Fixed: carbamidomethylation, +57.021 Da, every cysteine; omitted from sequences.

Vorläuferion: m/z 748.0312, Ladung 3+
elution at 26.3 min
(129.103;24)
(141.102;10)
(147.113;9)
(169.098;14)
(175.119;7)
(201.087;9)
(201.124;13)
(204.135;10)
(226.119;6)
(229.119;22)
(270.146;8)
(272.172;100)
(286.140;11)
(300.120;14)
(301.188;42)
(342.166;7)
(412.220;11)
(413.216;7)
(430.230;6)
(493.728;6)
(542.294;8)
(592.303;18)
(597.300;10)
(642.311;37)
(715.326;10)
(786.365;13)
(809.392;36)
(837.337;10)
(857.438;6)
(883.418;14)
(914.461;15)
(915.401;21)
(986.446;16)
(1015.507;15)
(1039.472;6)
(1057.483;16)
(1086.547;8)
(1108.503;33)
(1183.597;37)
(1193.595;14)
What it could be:
1. [Acetyl]-KGEGTTTAEAAPATGSKPDEPGK (confidence 90%)
Theoretical neutral mass: 2241.0761 Da; Mass error: -1.9 ppm; Intensity explained: 37%; Bonds covered: 10 of 22; Protein: Neuromodulin (GAP43, P17677); Location: 81-103; Neutral mass: 2241.072 Da; Stretches of unproven order: K1-A11, S16-K17, P18-D19
Interpreted peaks:
ion	m/z
y1 +K	147.113
y2 +G	204.135
y3 +P	301.188
y4 +E	430.230
y6 +PD	642.311
y8 +SK	857.438
y9 +G	914.461
y10 +T	1015.507
y11 +A	1086.547
y12 +P	1183.597
y12 2+	592.303
y1-H2O	129.103
y4-H2O	412.220
internal-PAT	270.146
internal-PATGSK	542.294

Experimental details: Sampled organism(s): Homo sapiens. Sample details: clinical group: histologically normal; time: adult; material: frontal cortex; extract: basic reversed-phase peptide fractionation; method: basic reversed-phase fractionation, LTQ Orbitrap Elite; fraction: 09. The digest was prepared with trypsin. The method of fragmentation was HCD.